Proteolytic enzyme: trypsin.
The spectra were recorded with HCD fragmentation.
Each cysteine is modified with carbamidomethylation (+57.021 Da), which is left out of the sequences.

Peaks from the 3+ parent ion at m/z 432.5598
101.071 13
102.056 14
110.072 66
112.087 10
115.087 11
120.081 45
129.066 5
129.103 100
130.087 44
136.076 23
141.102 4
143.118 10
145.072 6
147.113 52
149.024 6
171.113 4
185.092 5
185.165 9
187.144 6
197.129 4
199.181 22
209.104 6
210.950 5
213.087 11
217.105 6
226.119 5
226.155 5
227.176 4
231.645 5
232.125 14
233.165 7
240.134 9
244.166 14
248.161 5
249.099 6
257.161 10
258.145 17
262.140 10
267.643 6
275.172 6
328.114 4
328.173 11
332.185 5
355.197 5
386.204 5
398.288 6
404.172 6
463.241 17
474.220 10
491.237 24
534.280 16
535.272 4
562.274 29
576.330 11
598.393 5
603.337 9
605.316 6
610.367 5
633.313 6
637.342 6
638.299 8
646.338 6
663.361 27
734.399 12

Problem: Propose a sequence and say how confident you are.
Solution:
1. NRGYAASCRIK (0.99)

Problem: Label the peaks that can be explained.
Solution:
immonium R-NH3: 112.087
y1-H2O+: 129.103
y1-NH3+: 130.087
immonium Y: 136.076
y1+: 147.113
b3+: 328.173
y5++: 332.185
y3-H2O+: 398.288
int(SCR): 404.172
a4+: 463.241
b4+: 491.237
a5+: 534.280
b5+: 562.274
y4+: 576.330
a6+: 605.316
b6+: 633.313
y5-NH3+: 646.338
y5+: 663.361
y6+: 734.399

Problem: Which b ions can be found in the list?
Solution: b3, b4, b5 and b6.

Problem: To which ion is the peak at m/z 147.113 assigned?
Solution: Assignment for m/z 147.113: y1+, i.e. the last residue (K), charge 1+.

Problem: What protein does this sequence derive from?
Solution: Transcription factor MafK (Mafk, Q61827), residues 61 to 71.